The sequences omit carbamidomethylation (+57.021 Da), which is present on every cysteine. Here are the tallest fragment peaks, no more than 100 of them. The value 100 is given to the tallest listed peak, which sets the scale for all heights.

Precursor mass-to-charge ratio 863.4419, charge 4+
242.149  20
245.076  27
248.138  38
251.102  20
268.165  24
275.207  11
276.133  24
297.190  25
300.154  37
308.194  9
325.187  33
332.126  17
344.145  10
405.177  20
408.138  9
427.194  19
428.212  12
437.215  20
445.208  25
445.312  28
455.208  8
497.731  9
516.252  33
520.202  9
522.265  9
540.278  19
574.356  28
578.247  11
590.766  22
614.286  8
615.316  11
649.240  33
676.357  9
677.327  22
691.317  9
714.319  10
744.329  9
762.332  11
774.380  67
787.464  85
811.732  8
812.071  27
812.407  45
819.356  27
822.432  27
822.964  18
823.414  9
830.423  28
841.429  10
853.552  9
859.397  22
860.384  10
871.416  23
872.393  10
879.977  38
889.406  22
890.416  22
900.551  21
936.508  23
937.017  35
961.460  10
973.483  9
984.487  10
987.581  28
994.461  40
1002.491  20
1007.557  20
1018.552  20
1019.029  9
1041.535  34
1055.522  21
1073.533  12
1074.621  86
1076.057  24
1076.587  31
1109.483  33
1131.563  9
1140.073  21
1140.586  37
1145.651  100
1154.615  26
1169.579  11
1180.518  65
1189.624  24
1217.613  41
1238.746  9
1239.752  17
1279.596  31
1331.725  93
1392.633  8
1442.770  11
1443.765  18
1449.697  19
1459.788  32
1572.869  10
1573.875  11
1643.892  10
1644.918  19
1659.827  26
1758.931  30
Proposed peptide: GATINTPSM[+15.9949]LAVEDYIDALQWASSIGGVEGLKK (0.99)
Matched intensity: 44% | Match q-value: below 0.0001 | Taxon: Phaeodactylum tricornutum | Observed mass: 3449.738 Da | Order not shown by the fragments: G1-M9, E13-Y15, G26-V28, G30-L31
Peaks accounted for: 275.21 y2; 300.15 AVE internal; 325.19 b4-18; 332.13 PSM[+15.9949] internal; 344.15 VED internal; 408.14 EDY internal; 428.21 DALQ internal; 445.21 PSM[+15.9949]L internal; 445.31 y4; 540.28 b6-18; 574.36 y5; 615.32 PSM[+15.9949]LAV internal; 787.46 y8; 879.98 y17^2; 889.41 b9; 890.42 b9 M+1; 900.55 y9; 936.51 y18^2; 937.02 y18^2 M+1; 984.49 b10-18; 987.58 y10; 1002.49 b10; 1055.52 b11-18; 1073.53 b11; 1074.62 y11; 1131.56 y21-17^2; 1140.07 y21^2; 1145.65 y12; 1189.62 y22^2; 1331.73 y13; 1442.77 y14-17; 1443.77 y14-17 M+1; 1459.79 y14; 1572.87 y15; 1573.88 y15 M+1; 1643.89 y16; 1758.93 y17

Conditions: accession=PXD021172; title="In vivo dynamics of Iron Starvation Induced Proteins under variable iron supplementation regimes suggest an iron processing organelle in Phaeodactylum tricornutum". The sample was prepared from Phaeodactylum tricornutum. Recorded for this sample: material: cells. For digestion, trypsin was used. MS/MS acquired on Q Exactive Plus.